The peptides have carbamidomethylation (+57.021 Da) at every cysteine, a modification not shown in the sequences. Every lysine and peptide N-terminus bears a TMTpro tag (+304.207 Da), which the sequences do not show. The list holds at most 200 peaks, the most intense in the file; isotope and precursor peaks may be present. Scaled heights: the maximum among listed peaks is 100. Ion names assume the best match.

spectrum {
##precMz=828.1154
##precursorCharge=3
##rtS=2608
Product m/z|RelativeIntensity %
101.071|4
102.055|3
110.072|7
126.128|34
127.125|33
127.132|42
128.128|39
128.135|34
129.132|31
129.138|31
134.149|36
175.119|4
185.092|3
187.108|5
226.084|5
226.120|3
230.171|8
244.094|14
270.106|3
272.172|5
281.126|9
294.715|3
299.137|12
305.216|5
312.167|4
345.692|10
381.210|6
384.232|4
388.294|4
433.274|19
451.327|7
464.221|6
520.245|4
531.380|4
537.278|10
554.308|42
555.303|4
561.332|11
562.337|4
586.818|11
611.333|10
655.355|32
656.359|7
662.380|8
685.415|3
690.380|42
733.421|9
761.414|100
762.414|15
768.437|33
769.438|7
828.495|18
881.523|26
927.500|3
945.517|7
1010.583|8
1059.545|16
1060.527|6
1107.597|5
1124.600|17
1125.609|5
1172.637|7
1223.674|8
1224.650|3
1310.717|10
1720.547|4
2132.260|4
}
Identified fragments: 101.071: imm. Q, 102.055: imm. E, 126.128: tag reporter, 127.125: tag reporter, 127.132: tag reporter, 128.128: tag reporter, 128.135: tag reporter, 129.132: tag reporter, 129.138: tag reporter, 134.149: tag reporter, 175.119: y_1+, 185.092: int. PS, 187.108: int. SV, 226.084: int. NE-H2O, 226.120: int. PQ, 244.094: int. NE, 272.172: y_2+, 281.126: int. PSN-H2O, 299.137: int. PSN, 305.216: whole tag, 312.167: y_3-NH3+, 433.274: b_1+, 537.278: y_5-NH3+, 554.308: y_5+, 561.332: b_2+, 562.337: b_2+ isotope, 655.355: y_6+, 656.359: y_6+ isotope, 662.380: a_3+, 690.380: b_3+, 733.421: a_4+, 761.414: b_4+, 762.414: b_4+ isotope, 768.437: y_7+, 769.438: y_7+ isotope, 881.523: y_8+, 927.500: b_6-H2O+, 1059.545: b_7+, 1107.597: y_10-NH3+, 1124.600: y_10+, 1125.609: y_10+ isotope, 1172.637: b_8+, 1223.674: y_11+, 1310.717: y_12+
Call: QQEAPSNLSVNELLTPQGPR - 99%
Elemental formula: C100[13C]7H177N29[15N]2O36; Monoisotopic mass: 2481.3148 Da; Bonds covered: 14 of 19; Protein: non-specific serine/threonine protein kinase (Araf, Q8CAD1); Organism: Mus musculus; Observed mass: 2481.324 Da

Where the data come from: Sample: Mus musculus. Recorded for this sample: material: medial prefrontal cortex. The protease used was trypsin. Measured on Orbitrap Fusion Lumos.